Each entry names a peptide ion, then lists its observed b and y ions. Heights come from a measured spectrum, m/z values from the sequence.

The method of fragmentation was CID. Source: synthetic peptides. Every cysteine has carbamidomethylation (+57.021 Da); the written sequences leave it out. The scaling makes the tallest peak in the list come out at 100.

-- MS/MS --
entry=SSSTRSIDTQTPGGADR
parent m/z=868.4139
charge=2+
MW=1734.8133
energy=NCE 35
#ProductMz  rel. int.  Annotation
290.15  1  y2
361.18  1  y3
363.15  1  b4
401.20  1  y8++
418.20  1  y4
468.23  1  b9++
475.23  2  y5
519.25  4  b5
565.78  1  y11++
572.28  13  y6
582.78  1  b11++
606.28  2  b6
609.29  1  y12++
631.30  1  b12++
659.82  1  b13++
673.33  4  y7
687.34  1  y13++
688.33  1  b14++
719.37  2  b7
737.87  3  y14++
781.36  2  b16++
781.38  2  y15++
801.38  2  y8
834.40  100  b8
902.43  93  y9
935.44  2  b9
1017.46  7  y10
1063.50  3  b10
1130.54  3  y11
1164.55  9  b11
1217.58  7  y12
1261.60  1  b12
1318.62  1  b13
1375.64  1  b14
1446.68  1  b15
1561.71  15  b16
1561.76  15  y15

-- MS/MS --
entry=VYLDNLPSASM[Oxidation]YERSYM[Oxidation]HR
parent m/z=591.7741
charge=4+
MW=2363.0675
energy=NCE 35
#ProductMz  rel. int.  Annotation
175.12  1  y1
230.11  2  y3++
237.11  1  y5+++
263.14  14  b2
289.14  1  y6+++
312.18  1  y2
332.16  1  y7+++
355.16  1  y5++
376.22  3  b3
386.51  1  y8+++
433.21  1  y6++
435.52  3  y9+++
459.21  2  y3
464.53  3  y10+++
488.21  2  y11+++
491.25  4  b4
497.73  2  y7++
517.22  1  y12+++
549.57  18  y13+++
579.26  4  y8++
605.29  11  b5
622.28  2  y4
625.28  4  y15+++
652.78  5  y9++
696.30  19  y10++
701.32  100  y17+++
709.31  2  y5
718.38  10  b6
730.66  6  b18+++
731.81  7  y11++
755.67  15  y18+++
775.33  15  y12++
815.43  15  b7
823.86  68  y13++
828.39  1  b14++
880.40  1  y14++
902.46  1  b8
937.42  3  y15++
953.44  1  b16++
973.50  1  b9
994.93  1  y16++
1026.96  1  b17++
1060.53  1  b10
1095.49  1  b18++
1157.52  1  y8
1207.57  1  b11

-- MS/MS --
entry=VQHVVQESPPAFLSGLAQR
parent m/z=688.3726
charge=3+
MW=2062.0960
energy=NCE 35
#ProductMz  rel. int.  Annotation
228.13  1  b2
244.15  1  y4++
282.17  1  b5++
303.18  4  y2
316.18  1  y6++
346.20  1  b6++
365.19  1  b3
372.72  1  y7++
374.21  9  y3
410.72  1  b7++
446.26  1  y8++
454.24  4  b8++
464.26  2  b4
487.30  7  y4
502.76  6  b9++
530.30  2  y10++
544.32  25  y5
551.29  2  b10++
563.33  3  b5
578.83  100  y11++
586.81  8  b11++
622.34  7  y12++
631.35  31  y6
660.34  22  b12++
691.39  1  b6
716.88  28  b13++
744.44  13  y7
760.40  28  b14++
788.91  5  b15++
800.43  1  y15++
820.43  5  b7
845.45  14  b16++
849.96  1  y16++
880.97  11  b17++
891.50  9  y8
907.46  40  b8
918.49  1  y17++
945.00  7  b18++
962.54  2  y9
982.52  1  y18++
1004.52  1  b9
1059.59  13  y10
1156.65  3  y11
1172.61  2  b11
1243.68  1  y12
1319.67  1  b12
1372.72  1  y13
1432.76  1  b13

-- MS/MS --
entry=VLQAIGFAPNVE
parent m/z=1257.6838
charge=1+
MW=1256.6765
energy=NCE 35
#ProductMz  rel. int.  Annotation
361.17  1  y3
412.26  1  b4
458.22  11  y4
525.34  2  b5
529.26  13  y5
582.36  1  b6
676.33  3  y6
729.43  16  b7
733.35  15  y7
800.47  100  b8
846.44  9  y8
897.52  1  b9
917.47  5  y9
1011.56  5  b10
1045.53  5  y10
1110.63  68  b11
1158.62  1  y11

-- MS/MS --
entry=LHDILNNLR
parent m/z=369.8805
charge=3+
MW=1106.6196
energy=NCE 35
#ProductMz  rel. int.  Annotation
175.12  8  y1
201.63  4  y3++
240.13  1  b4++
251.15  3  b2
258.65  37  y4++
288.20  18  y2
296.68  65  b5++
315.19  7  y5++
353.70  40  b6++
366.18  1  b3
402.25  61  y3
410.72  11  b7++
429.25  1  y7++
467.26  6  b8++
479.26  68  b4
497.78  1  y8++
516.29  100  y4
592.35  25  b5
629.37  1  y5
706.39  2  b6
820.43  1  b7

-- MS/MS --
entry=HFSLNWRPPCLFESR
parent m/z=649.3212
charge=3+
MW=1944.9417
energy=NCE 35
#ProductMz  rel. int.  Annotation
243.13  1  b4++
262.15  9  y2
285.13  14  b2
300.15  1  b5++
326.18  1  y5++
372.17  1  b3
391.19  1  y3
454.72  1  y7++
471.24  3  b7++
485.25  1  b4
503.24  3  y8++
519.77  1  b8++
538.26  1  y4
568.29  1  b9++
581.30  3  y9++
599.29  3  b5
648.31  1  b10++
651.35  1  y5
674.33  6  y10++
704.85  1  b11++
731.36  9  y11++
778.39  2  b12++
785.37  1  b6
787.90  13  y12++
811.38  1  y6
831.41  100  y13++
842.91  25  b13++
886.42  1  b14++
904.95  55  y14++
908.43  1  y7
941.47  1  b7
1005.48  4  y8
1038.53  1  b8
1295.61  1  b10
1408.69  1  b11

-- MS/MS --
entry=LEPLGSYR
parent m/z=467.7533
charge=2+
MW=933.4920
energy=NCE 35
#ProductMz  rel. int.  Annotation
175.12  1  y1
241.62  1  y4++
243.13  30  b2
298.16  1  y5++
338.18  1  y2
340.19  1  b3
346.69  100  y6++
411.21  1  y7++
425.21  1  y3
453.27  2  b4
482.24  4  y4
510.29  1  b5
595.32  1  y5
597.32  1  b6
692.37  66  y6
760.39  1  b7
821.42  1  y7

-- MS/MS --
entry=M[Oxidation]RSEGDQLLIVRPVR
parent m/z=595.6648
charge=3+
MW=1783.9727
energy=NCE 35
#ProductMz  rel. int.  Annotation
175.12  4  y1
186.12  1  y3++
196.09  1  b3++
260.61  2  b4++
264.17  1  y4++
274.19  2  y2
289.12  1  b5++
304.14  4  b2
346.64  1  b6++
370.25  5  y6++
371.24  8  y3
391.18  6  b3
410.67  4  b7++
426.79  4  y7++
467.21  14  b8++
483.33  13  y8++
520.22  9  b4
527.34  6  y4
547.36  100  y9++
577.24  29  b5
580.29  10  b10++
604.88  3  y10++
626.41  4  y5
633.39  23  y11++
692.27  24  b6
697.91  6  y12++
739.49  6  y6
741.43  35  y13++
756.40  12  b13++
805.94  17  b14++
819.48  8  y14++
820.33  15  b7
852.58  3  y7
933.41  9  b8
965.66  2  y8
1046.49  5  b9
1093.72  1  y9
1159.58  1  b10
1258.65  1  b11
1511.80  1  b13

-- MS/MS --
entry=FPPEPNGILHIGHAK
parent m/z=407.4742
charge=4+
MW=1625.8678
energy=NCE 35
#ProductMz  rel. int.  Annotation
138.08  1  y4+++
147.11  5  y1
175.78  1  y5+++
178.11  1  y3++
218.15  9  y2
221.46  1  y6+++
245.13  39  b2
259.16  2  y7+++
263.16  4  y5++
296.85  5  y8+++
315.86  7  y9+++
342.18  42  b3
355.21  2  y3
386.22  98  y11+++
388.23  100  y7++
412.23  3  y4
429.24  1  y12+++
444.77  12  y8++
461.59  33  y13+++
470.58  5  b13+++
471.22  64  b4
473.29  89  y9++
493.94  12  y14+++
494.26  12  b14+++
525.31  3  y5
530.31  18  y10++
568.28  6  b5
578.83  13  y11++
643.35  1  y12++
662.37  1  y6
682.32  1  b6
739.34  4  b7
740.41  2  y14++
775.46  1  y7

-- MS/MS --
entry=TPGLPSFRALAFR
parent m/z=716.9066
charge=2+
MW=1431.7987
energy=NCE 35
#ProductMz  rel. int.  Annotation
256.13  29  b3
322.19  7  y2
367.23  3  y6++
369.21  25  b4
393.22  9  y3
428.74  2  b8++
440.76  5  y7++
464.26  2  b9++
466.27  2  b5
484.28  2  y8++
506.31  12  y4
520.80  2  b10++
532.80  31  y9++
553.30  4  b6
556.32  6  b11++
577.35  35  y5
589.35  25  y10++
617.86  100  y11++
666.38  78  y12++
700.37  7  b7
733.45  3  y6
856.47  13  b8
880.52  3  y7
927.50  5  b9
967.55  5  y8
1040.59  10  b10
1064.60  34  y9
1111.63  15  b11
1177.68  1  y10
1234.71  3  y11
1258.69  66  b12

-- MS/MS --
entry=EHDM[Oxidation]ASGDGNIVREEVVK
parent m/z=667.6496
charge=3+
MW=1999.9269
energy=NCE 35
#ProductMz  rel. int.  Annotation
191.57  1  b3++
246.18  2  y2
265.09  1  b4++
267.11  6  b2
300.61  1  b5++
302.17  1  y5++
344.12  1  b6++
345.25  4  y3
372.63  1  b7++
380.22  1  y6++
382.14  3  b3
429.76  2  y7++
430.15  1  b8++
474.29  4  y4
486.30  6  y8++
515.68  1  b10++
529.17  1  b4
543.32  2  y9++
571.83  42  y10++
572.22  26  b11++
600.21  2  b5
603.33  5  y5
629.34  5  y11++
657.85  31  y12++
687.24  1  b6
699.81  1  b13++
701.37  59  y13++
736.89  43  y14++
744.26  1  b7
759.44  1  y6
764.33  1  b14++
810.41  34  y15++
828.85  3  b15++
858.50  3  y7
859.29  8  b8
867.92  100  y16++
878.38  6  b16++
916.31  1  b9
927.92  4  b17++
971.59  1  y8
1030.35  1  b10
1085.63  1  y9
1142.65  1  y10
1143.44  1  b11
1257.68  1  y11